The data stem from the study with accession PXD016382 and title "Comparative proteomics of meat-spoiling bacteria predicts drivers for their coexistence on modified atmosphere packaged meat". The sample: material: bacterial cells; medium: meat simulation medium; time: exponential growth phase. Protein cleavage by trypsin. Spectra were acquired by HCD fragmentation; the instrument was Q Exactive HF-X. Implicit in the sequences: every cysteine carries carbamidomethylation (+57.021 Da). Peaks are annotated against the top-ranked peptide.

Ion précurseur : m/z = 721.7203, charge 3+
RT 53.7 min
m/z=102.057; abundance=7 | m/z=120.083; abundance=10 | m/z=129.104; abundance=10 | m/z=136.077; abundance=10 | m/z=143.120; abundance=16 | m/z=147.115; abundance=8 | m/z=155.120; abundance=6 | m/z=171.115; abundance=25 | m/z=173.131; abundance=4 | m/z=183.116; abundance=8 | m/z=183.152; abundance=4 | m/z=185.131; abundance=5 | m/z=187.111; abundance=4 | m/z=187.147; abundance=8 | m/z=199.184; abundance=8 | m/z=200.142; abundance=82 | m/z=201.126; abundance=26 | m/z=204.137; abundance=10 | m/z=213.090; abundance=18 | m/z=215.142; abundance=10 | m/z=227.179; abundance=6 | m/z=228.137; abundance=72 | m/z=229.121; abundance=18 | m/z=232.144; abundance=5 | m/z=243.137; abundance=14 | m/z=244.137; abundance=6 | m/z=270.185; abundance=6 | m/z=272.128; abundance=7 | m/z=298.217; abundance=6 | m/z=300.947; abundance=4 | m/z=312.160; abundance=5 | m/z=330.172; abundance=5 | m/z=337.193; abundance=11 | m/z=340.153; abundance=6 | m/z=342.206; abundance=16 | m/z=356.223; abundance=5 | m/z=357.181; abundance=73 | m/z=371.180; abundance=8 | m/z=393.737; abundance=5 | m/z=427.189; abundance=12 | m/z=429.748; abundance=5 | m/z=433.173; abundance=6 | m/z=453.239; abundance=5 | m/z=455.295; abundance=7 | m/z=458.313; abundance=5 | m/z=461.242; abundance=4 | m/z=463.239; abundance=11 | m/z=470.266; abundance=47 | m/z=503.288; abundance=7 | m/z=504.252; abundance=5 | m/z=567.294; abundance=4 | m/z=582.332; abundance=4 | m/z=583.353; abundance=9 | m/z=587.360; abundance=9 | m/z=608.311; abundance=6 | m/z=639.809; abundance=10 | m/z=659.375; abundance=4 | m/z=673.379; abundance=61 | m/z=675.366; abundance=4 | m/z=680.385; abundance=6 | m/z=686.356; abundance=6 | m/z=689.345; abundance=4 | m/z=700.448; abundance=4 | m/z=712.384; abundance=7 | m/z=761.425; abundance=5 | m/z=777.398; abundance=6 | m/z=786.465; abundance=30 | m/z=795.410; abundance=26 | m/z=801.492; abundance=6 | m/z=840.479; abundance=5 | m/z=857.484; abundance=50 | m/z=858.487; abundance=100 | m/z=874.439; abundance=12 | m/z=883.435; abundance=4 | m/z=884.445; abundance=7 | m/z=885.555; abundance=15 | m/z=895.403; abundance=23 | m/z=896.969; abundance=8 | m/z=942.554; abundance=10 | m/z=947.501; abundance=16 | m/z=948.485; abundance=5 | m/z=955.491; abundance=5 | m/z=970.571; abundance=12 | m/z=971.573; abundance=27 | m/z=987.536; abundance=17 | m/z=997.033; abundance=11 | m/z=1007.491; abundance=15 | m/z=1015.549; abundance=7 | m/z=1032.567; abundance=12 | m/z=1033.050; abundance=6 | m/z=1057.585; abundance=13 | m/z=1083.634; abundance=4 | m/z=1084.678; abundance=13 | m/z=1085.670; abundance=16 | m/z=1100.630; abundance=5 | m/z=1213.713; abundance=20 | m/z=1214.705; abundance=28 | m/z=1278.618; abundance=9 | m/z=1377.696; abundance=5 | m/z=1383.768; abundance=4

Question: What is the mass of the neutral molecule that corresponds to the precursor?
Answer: The neutral mass is 2162.139 Da, from (m/z − 1.00728) × 3.

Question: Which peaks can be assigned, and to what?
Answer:
y6: 673.379
y7: 786.465
b8: 795.410
b2: 171.115
a2: 143.120
b10: 1007.491
y10: 1057.585
int(DPDV): 427.189
y6^2: 337.193
y4: 463.239
y2: 204.137
y9: 942.554
y1-18: 129.104
b13^2: 639.809
b13: 1278.618
int(PIC): 371.180
y1: 147.115
int(VDG): 272.128
int(GVL): 270.185
b7: 680.385
b8-18: 777.398
int(PDV): 312.160
b10^2: 504.252
int(TLD): 330.172
y7^2: 393.737
y2-17: 187.111
b6: 567.294
b14^2: 689.345

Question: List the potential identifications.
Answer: IGHTGTLDPDVDGVLPICVGK
Certainty: 99%

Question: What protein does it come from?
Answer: tRNA pseudouridine synthase B (truB, A0AAW8RA19, Carnobacterium divergens), residues 31 to 51.

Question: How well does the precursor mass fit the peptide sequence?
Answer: Theoretical m/z 721.7087; mass error +16.1 ppm.